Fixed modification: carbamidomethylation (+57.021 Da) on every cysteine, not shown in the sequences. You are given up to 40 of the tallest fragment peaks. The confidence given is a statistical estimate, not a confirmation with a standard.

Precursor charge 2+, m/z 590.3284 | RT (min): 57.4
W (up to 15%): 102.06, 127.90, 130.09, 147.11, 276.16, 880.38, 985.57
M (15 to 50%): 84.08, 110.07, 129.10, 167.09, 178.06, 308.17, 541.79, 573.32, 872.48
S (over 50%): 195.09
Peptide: GHLGKNPSLEK
Confidence in the match: very high
Other contenders: n/a
Bonds covered: 5 of 10 | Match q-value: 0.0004 | Taxon: Caenorhabditis elegans | Neutral mass: 1178.642 Da | Residues whose order the peaks leave open: G1-H2, G4-N6, P7-L9
Peak labels: 84.08 -> immonium K-NH3 | 102.06 -> immonium E | 110.07 -> immonium H | 129.10 -> y1-H2O | 130.09 -> y1-NH3 | 147.11 -> y1 | 167.09 -> a2 | 195.09 -> b2 | 276.16 -> y2 | 308.17 -> b3 | 573.32 -> y5 | 872.48 -> y8 | 985.57 -> y9

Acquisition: Sample species: Caenorhabditis elegans. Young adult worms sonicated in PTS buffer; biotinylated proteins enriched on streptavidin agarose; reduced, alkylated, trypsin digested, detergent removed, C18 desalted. Sample details: material: whole animals, neuronal proteins labelled by TurboID; genotype: pan-neuronal pkc-1(A160E) gain of function; pan-neuronal TurboID; time: young adult; extract: streptavidin-enriched proteins, phosphopeptides. Peptides were generated by digestion with trypsin. Spectra were recorded on Q Exactive HF using HCD fragmentation.